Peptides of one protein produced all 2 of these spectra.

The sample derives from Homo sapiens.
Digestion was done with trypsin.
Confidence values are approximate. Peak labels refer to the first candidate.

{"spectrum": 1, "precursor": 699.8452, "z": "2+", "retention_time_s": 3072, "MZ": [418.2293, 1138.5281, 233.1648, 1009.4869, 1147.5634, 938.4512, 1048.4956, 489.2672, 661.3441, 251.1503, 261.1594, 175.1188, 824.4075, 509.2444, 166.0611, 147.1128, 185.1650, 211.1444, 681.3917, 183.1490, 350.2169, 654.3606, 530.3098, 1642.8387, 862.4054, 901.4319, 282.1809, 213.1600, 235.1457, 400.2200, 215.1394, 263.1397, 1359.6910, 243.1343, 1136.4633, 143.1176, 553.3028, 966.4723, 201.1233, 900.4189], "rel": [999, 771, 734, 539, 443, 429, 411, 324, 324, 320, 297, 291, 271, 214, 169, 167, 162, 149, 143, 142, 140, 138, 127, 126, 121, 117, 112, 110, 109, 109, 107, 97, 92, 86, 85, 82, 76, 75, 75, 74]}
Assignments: 175.12 (y1) | 215.14 (LE-CO internal) | 233.16 (a2) | 243.13 (LE internal) | 261.16 (b2) | 661.34 (y5) | 824.41 (y6) | 938.45 (y7) | 1009.49 (y8) | 1138.53 (y9)
Best candidate: FLEANYMNLQR
Estimated confidence: 0.99

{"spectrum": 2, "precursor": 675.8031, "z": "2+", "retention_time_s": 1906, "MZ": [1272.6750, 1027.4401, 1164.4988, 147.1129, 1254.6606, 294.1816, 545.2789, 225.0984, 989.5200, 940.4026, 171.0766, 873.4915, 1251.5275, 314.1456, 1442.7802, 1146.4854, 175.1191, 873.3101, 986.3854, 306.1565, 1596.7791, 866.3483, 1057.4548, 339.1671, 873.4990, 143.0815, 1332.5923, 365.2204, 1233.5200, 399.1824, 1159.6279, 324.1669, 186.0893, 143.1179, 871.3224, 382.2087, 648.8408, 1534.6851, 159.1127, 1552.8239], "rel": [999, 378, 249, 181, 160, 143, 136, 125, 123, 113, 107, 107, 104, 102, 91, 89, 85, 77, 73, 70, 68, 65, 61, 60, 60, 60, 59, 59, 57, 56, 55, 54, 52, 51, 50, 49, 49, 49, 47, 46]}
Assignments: 147.11 (y1) | 159.11 (a2) | 294.18 (y2) | 306.16 (b3-H2O) | 324.17 (b3) | 365.22 (y3) | 873.31 (b8) | 940.40 (y8) | 986.39 (b9) | 1027.44 (y9) | 1146.49 (y10-H2O) | 1164.50 (y10) | 1233.52 (y11-H2O) | 1251.53 (y11)
Best candidate: VSHSEDDCLAFK
Estimated confidence: 0.99

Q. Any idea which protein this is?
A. Complement C3 (C3, P01024).